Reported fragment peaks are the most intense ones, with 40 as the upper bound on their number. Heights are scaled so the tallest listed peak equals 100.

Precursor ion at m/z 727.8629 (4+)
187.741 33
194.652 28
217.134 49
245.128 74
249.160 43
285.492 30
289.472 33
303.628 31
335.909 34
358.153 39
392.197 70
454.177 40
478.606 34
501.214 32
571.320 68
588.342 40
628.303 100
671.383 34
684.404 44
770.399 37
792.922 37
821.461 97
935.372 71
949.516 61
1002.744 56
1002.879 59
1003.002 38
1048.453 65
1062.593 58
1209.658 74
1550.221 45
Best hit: GHYFWDEIYIMPFFIQHLPEVAR 90%
Calculated monoisotopic mass: 2907.4207 Da | Bond coverage: 10 of 22 | Taxon: Chlorobaculum tepidum | Observed mass: 2907.422 Da | Residues whose order the peaks leave open: G1-Y3, F4-E7, Y9-I10, M11-F13, P19-R23
Fragment assignments:
  358.153 b3
  392.197 internal PFF
  571.320 y5
  684.404 y6
  770.399 internal PFFIQH
  792.922 y13(2+)
  821.461 y7
  935.372 b7
  949.516 y8
  1048.453 b8
  1062.593 y9
  1209.658 y10

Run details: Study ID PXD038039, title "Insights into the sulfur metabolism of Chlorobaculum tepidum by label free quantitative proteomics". Species of origin: Chlorobaculum tepidum TLS. The digestion used trypsin. Fragmentation technique: HCD.